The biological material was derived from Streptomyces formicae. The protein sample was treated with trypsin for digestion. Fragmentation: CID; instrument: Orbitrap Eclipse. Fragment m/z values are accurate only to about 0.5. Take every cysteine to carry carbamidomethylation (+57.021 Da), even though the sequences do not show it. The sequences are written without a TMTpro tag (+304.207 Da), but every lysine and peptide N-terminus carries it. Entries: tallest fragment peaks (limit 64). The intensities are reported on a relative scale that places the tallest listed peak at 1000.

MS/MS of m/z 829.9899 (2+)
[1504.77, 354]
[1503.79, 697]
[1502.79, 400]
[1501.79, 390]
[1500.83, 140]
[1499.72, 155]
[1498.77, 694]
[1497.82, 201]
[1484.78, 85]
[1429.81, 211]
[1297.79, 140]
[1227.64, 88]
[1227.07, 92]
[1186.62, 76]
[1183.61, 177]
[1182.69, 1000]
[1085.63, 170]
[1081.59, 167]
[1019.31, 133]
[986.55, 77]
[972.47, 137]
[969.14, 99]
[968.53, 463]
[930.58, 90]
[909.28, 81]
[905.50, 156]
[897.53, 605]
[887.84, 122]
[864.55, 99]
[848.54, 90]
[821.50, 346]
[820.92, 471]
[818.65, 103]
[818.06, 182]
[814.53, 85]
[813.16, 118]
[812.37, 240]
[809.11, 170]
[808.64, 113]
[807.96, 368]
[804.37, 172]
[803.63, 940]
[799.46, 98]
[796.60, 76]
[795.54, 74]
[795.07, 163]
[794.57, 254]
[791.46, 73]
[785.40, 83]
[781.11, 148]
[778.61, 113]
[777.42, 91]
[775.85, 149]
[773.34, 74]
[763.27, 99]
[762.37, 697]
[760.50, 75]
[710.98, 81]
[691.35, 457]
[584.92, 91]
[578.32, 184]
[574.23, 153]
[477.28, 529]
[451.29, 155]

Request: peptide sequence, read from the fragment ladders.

Precursor neutral mass is 1657.965 Da (m/z 829.9899, charge state 2+).

y series | from C-terminus | start H2O + H+ (19.018):
y? 574.23: +555.21 = unidentified residues
y? 897.53: +323.30 = possibly C(+57.02) + Y, or H + W (order not shown)
y? 968.53: +71.00 = A
y? 1081.59: +113.06 = L/I
y? 1182.69: +101.10 = T
y? 1297.79: +115.10 = D
Delta (MH+ - last y): 361.18 = G with the terminal +304.21

Stepping through the b ions from the N-terminus, beginning from a proton (1.007):
b2 477.28: +476.27 = possibly A + T, or D + G, after taking off the terminal +304.21 (order not shown)
b3 578.32: +101.04 = T
b4 691.35: +113.03 = L/I
b5 762.37: +71.02 = A
b7 972.47: +210.10 = possibly L/I + P (order not shown)
b8 1085.63: +113.16 = L/I
b9 1186.62: +100.99 = T
b? 1484.78: +298.16 = unidentified residues
What is left from the last b ion to MH+ less water: 156.18 = R

These singly charged ions give only part of the sequence: GDTLA<210.10>LT<298.16>R. L = Leu or Ile.

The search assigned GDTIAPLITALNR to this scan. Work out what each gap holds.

210.10 Da is PL, whose residues add up to 210.137.
298.16 Da is ALN, whose residues add up to 298.164.
Calculated mass 1657.969 Da; observed 1657.965 Da.

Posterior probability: 0.99
Marked peaks: 477.28 -> b2, 574.23 -> y5, 578.32 -> b3, 691.35 -> b4, 762.37 -> b5, 763.27 -> b5 13C, 820.92 -> precursor-18^2, 897.53 -> y8, 968.53 -> y9, 972.47 -> b7, 1081.59 -> y10, 1085.63 -> b8, 1182.69 -> y11, 1183.61 -> y11 13C, 1186.62 -> b9, 1297.79 -> y12, 1484.78 -> b12